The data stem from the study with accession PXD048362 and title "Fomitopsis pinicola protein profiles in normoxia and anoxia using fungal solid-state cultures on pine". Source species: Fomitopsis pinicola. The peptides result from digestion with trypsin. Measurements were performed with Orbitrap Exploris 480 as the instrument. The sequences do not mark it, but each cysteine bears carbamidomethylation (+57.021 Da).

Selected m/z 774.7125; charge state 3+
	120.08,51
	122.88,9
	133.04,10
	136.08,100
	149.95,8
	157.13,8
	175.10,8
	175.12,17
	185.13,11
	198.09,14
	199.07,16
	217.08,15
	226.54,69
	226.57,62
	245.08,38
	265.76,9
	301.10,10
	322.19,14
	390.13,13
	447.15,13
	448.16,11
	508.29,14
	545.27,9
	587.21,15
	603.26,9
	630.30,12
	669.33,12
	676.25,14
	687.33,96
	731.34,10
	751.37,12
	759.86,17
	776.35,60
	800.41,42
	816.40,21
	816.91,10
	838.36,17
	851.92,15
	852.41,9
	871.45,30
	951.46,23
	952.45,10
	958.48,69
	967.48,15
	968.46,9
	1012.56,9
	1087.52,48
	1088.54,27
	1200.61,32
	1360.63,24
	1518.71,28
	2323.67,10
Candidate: VGDHISGGDIFGTVYENSLVDK [60%]
Neutral mass: 2321.116 Da
Peaks accounted for:
mz,ion
120.08,F immonium
136.08,Y immonium
669.33,b14-H2O 2+
759.86,b15 2+
800.41,y14 2+
838.36,b9
951.46,b10
967.48,y8
1518.71,b15
Probably mixed in: EDYGSAALGTCLESAIGGNHFR, charge 3, m/z 775.69; its peaks: y1 175.12, b2 245.08, y2 322.19, y6 687.33, y8 871.45, y9 958.48, y11 1200.61